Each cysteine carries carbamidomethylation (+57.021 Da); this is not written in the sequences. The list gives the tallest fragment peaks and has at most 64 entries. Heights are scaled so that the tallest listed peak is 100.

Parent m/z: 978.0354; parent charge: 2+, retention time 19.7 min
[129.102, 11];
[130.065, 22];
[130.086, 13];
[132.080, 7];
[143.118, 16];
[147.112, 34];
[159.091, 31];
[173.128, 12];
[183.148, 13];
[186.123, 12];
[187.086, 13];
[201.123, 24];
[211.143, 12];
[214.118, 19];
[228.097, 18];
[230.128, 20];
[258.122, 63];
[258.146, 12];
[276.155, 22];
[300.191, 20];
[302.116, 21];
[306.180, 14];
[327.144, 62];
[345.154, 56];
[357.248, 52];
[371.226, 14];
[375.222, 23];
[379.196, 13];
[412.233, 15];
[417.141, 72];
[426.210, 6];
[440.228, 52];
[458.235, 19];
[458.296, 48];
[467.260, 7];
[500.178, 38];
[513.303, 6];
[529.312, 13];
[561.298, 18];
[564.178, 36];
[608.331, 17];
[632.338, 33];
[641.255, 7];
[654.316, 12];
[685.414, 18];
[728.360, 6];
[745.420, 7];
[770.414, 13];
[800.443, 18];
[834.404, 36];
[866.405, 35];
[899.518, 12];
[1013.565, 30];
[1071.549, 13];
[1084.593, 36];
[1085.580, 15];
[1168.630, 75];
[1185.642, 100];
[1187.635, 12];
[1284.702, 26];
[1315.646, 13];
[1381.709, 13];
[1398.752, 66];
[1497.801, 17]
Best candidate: AWSLVNVTANVDQVTPIK (99%)
Mods: none | Elemental formula: C88H143N23O27 | Calculated monoisotopic mass: 1954.0524 Da | Precursor error: +2.0 ppm | Backbone bonds with an ion: 14 of 17 | Protein's organism: Dictyostelium discoideum | Neutral mass: 1954.056 Da | Residues whose order the peaks leave open: A1-W2, Q13-V14, P16-I17
Interpreted peaks: 129.102: y1-H2O+; 130.086: y1-NH3+; 147.112: y1+; 159.091: W immonium; 173.128: SL-CO internal; 183.148: PI-CO internal; 186.123: VN-CO internal; 201.123: SL internal; 211.143: PI internal; 214.118: VN internal; 230.128: a2+; 258.122: b2+; 300.191: SLV internal; 327.144: b3-H2O+; 345.154: b3+; 357.248: y3+; 440.228: b4-H2O+; 458.235: b4+; 458.296: y4+; 654.316: b6-NH3+; 685.414: y6+; 770.414: b7+; 800.443: y7+; 899.518: y8+; 1013.565: y9+; 1084.593: y10+; 1168.630: y11-NH3+; 1185.642: y11+; 1284.702: y12+; 1381.709: y13-NH3+; 1398.752: y13+; 1497.801: y14+

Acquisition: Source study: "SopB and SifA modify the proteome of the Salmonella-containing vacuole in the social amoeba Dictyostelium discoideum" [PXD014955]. Species listed for the study: Dictyostelium discoideum and Salmonella enterica subsp. enterica serovar Typhimurium str. 14028S. Conditions of this sample: fraction: gel slice 7. The digestion used trypsin. MS2 spectra: HCD, acquired on Q Exactive.